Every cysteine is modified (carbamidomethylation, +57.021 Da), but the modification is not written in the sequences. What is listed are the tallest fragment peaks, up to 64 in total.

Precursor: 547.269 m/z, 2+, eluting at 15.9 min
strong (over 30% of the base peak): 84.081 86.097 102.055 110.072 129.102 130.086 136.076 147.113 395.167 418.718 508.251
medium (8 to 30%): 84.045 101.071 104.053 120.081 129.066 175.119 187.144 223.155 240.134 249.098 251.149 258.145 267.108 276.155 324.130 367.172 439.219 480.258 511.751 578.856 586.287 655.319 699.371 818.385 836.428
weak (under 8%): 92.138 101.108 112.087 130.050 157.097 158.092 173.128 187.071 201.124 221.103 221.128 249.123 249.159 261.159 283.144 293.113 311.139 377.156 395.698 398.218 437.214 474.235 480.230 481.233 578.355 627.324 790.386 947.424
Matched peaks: 84.045 [Imm-E-H2O] | 84.081 [Imm-K-NH3] | 86.097 [Imm-L/I] | 101.071 [a2] | 101.108 [Imm-K] | 102.055 [Imm-E] | 110.072 [Imm-H] | 120.081 [Imm-F] | 129.066 [b2] | 129.102 [y1-H2O] | 130.086 [y1-NH3] | 136.076 [Imm-Y] | 147.113 [y1] | 187.071 [internal GE] | 223.155 [internal HI-CO] | 249.098 [internal EH-H2O] | 251.149 [internal HI] | 258.145 [y2-H2O] | 261.159 [internal IF] | 267.108 [internal EH] | 276.155 [y2] | 283.144 [internal FY-CO] | 293.113 [internal YE] | 311.139 [internal FY] | 324.130 [internal GEH] | 367.172 [a4] | 377.156 [b4-H2O] | 395.167 [b4] | 398.218 [internal HIF] | 418.718 [y6++] | 437.214 [internal GEHI] | 439.219 [y3] | 474.235 [y7-H2O++] | 480.258 [a5] | 508.251 [b5] | 511.751 [y8++] | 586.287 [y4] | 627.324 [a6] | 655.319 [b6] | 699.371 [y5] | 790.386 [a7] | 818.385 [b7] | 836.428 [y6] | 947.424 [b8]
Potential peptides:
1. AGEHIFYEK (prob. 0.99)
PTMs: none | Elemental formula: C51H72N12O15 | Explained intensity: 88% | Cleavages seen: 8 of 8 | Protein match: dTTP/UTP pyrophosphatase (maf, C7GAA4) | Protein positions: 129-137 | Precursor neutral mass: 1092.523 Da

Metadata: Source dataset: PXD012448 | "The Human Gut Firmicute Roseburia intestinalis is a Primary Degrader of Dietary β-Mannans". Species sampled: Roseburia intestinalis L1-82. Conditions of this sample: strain: L1-82; genome: PRJNA30005; medium: YCFA with 0.5% glucose; time: mid-exponential phase. Enzymatic digestion was performed using trypsin. Instrument and fragmentation method: Q Exactive, HCD.